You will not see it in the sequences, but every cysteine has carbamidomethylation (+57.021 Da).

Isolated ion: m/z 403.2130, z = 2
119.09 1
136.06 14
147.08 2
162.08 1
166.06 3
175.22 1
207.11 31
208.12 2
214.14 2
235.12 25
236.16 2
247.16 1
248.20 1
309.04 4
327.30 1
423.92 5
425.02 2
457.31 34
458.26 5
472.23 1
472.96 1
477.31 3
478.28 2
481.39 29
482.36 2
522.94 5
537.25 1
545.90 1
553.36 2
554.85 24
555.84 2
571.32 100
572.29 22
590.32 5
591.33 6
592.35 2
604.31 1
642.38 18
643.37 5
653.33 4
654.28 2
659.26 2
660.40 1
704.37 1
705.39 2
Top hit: YANPNVK, good
Elemental formula: C36H56N10O11
Mass error: -1.9 ppm
Share of listed intensity explained: 64%
Taxon: Bdellovibrio bacteriovorus
Assignments: y4 = 457.31 | y5 +N = 571.32 | y6 +A = 642.38 | b2 +YA = 235.12 | b6 = 659.26 | y5-H2O = 553.36 | a2 = 207.11 | y4 M+1 = 458.26 | y5 M+1 = 572.29 | y6 M+1 = 643.37 | b6 M+1 = 660.40

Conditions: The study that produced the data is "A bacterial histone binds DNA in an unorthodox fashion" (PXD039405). Protease: trypsin. Fragmentation: CID. Low-resolution MS/MS; allow 0.5 m/z on fragment masses.